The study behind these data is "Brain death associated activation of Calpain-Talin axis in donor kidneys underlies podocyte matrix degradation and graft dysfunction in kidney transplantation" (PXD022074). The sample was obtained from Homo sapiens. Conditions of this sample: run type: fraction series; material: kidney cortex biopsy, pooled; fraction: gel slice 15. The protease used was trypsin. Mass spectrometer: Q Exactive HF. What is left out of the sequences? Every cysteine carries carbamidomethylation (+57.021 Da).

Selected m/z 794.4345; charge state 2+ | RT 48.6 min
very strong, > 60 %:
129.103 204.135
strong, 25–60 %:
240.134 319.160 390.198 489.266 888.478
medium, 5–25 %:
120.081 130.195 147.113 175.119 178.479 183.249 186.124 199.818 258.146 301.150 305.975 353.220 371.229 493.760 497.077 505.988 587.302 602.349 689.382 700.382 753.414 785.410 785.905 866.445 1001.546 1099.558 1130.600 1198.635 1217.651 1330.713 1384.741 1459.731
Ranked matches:
- KELSEIAQSIVAN(deam)GK (very high, 99%)
Mods: deamidation on N13; Formula: C68H118N18O25; Monoisotopic mass: 1586.8516 Da; Precursor error: +1.8 ppm; Matched intensity: 73%; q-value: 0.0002; Protein: Fructose-bisphosphate aldolase B (ALDOB, P05062); Species: Homo sapiens; Precursor neutral mass: 1586.854 Da
Fragment ions:
129.10 y1-18
147.11 y1
186.12 y2-18
204.14 y2
240.13 b2-18
258.15 b2
301.15 y3-18
319.16 y3
353.22 b3-18
371.23 b3
390.20 y4
489.27 y5
493.76 b9^2
587.30 b5
602.35 y6
689.38 y7
700.38 b6
753.41 b7-18
888.48 y9
1130.60 y11
1217.65 y12
1330.71 y13
1384.74 b13